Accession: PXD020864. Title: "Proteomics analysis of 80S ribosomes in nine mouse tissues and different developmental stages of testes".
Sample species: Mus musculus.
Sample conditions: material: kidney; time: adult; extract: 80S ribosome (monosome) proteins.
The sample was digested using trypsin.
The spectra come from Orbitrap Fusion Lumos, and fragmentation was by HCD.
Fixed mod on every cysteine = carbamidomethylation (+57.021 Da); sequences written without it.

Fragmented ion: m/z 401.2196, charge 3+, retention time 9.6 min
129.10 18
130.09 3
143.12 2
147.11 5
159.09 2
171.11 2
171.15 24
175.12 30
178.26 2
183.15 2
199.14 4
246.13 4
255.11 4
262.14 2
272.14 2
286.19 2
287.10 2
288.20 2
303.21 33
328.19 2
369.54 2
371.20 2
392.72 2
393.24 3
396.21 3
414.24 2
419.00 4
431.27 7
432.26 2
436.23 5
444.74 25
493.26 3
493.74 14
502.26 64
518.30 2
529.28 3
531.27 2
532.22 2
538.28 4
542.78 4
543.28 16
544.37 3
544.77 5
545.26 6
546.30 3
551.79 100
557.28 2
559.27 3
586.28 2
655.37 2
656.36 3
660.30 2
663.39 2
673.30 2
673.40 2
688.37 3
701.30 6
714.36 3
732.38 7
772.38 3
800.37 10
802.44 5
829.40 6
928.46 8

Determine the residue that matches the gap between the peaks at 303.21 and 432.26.
Peak-to-peak difference 129.05; matches glutamate (E), residue mass 129.04.

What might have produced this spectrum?
VVDRWNEKR, probability 0.99

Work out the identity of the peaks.
551.79: y8^2+ | 502.26: y7^2+ | 303.21: y2 | 175.12: y1 | 444.74: y6^2+ | 171.15: a2 | 543.28: y8-17^2+ | 493.74: y7-17^2+ | 732.38: y5 | 436.23: y6-17^2+ | 542.78: y8-18^2+ | 199.14: b2 | 656.36: b5 | 493.26: y7-18^2+ | 546.30: y4 | 714.36: y5-18 | 529.28: y4-17 | 432.26: y3 | 371.20: int VDR | 414.24: y3-18 | 272.14: int DR | 557.28: int VDRW | 586.28: int RWNE | 159.09: immonium W | 286.19: y2-17

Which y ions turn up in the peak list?
y1, y2, y3, y4, y5, y6, y7 and y8.

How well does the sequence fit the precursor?
From the calculated m/z, 401.2194, an error of +0.5 ppm follows.

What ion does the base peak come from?
You are looking at y8^2+ at m/z 551.79, which corresponds to the last 8 residues (VDRWNEKR), charge 2+.

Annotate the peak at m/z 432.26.
m/z 432.26, ion y3, the last 3 residues (EKR), charge 1+.